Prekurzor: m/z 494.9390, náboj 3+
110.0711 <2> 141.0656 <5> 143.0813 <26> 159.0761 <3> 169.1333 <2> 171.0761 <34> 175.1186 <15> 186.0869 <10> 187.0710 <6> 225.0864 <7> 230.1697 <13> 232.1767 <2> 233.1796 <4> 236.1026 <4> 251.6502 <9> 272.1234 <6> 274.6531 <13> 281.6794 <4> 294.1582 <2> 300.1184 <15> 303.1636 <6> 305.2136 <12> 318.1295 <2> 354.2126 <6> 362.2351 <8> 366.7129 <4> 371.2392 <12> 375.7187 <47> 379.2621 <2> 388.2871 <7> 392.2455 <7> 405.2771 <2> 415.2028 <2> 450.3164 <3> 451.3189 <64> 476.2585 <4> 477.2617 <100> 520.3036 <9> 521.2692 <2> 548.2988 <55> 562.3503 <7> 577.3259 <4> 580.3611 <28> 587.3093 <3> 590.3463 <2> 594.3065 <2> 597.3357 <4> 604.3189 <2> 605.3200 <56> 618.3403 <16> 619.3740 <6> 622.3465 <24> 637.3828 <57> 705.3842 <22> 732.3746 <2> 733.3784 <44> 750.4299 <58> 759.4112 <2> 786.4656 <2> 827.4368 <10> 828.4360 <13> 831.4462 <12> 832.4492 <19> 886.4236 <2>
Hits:
1. (+304.21)-GDAGQP(+15.99)GEK(+304.21) | 0.90
Modifications: a TMTpro tag on the N-terminus, oxidation on P6 and a TMTpro tag on K9
Theoretical neutral mass: 1481.7971 Da
Bonds covered: 8 of 8
Protein match: Collagen alpha-1(III) chain (COL3A1, P02461)
Location: 924-932
Species: Homo sapiens
Fragment assignments:
mz,ion
451.3189,y1
580.3611,y2
637.3828,y3
750.4299,y4
375.7187,y4²⁺
362.2351,b1
477.2617,b2
548.2988,b3
605.3200,b4
733.3784,b5
562.3503,y2-H2O
281.6794,y2-H2O²⁺
619.3740,y3-H2O
366.7129,y4-H2O²⁺
587.3093,b4-H2O
886.4236,b7-NH3
520.3036,a3
577.3259,a4
705.3842,a5
143.0813,internal-P(+15.99)G-CO
159.0761,internal-DA-CO
171.0761,internal-P(+15.99)G
186.0869,internal-GQ
187.0710,internal-DA
300.1184,internal-P(+15.99)GE
305.2136,tag ion

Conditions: Material from Homo sapiens was analysed. The protease used was trypsin. MS instrument: Orbitrap Exploris 480 | fragmentation: HCD.